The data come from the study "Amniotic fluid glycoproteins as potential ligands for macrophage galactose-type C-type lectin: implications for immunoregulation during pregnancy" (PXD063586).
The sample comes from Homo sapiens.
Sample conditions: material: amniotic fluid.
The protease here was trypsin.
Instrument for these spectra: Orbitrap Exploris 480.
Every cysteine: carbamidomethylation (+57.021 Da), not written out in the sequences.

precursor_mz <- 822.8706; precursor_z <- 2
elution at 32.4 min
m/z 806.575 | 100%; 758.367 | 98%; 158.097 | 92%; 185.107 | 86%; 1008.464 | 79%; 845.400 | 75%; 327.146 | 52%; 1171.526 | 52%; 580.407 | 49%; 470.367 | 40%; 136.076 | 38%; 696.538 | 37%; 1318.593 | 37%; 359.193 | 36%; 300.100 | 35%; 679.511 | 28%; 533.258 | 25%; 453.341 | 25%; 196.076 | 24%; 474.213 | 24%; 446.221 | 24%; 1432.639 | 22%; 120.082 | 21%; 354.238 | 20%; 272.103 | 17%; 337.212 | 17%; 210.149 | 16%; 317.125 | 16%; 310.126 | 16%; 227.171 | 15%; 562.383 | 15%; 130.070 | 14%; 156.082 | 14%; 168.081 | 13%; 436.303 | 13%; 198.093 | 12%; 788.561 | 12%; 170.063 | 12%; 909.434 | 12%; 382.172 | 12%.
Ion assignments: 120.082: imm. F | 136.076: imm. Y | 185.107: a1 | 327.146: b2 | 359.193: y3 | 446.221: y4 | 474.213: b3 | 533.258: y5 | 758.367: y7 | 845.400: y8 | 1008.464: y9 | 1171.526: y10 | 1318.593: y11 | 1432.639: y12
Top candidate: (+26.02)-WNFYYSPQSSPDK (probable, 85%); else anything else (outside chance, 15%)
Mods: an acetaldehyde adduct on the N-terminus
Monoisotopic mass: 1643.7256 Da
Mass error: +0.6 ppm
Bonds covered: 9 of 12
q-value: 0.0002
Species: Homo sapiens
Order not shown by the fragments: P7-Q8, P11-K13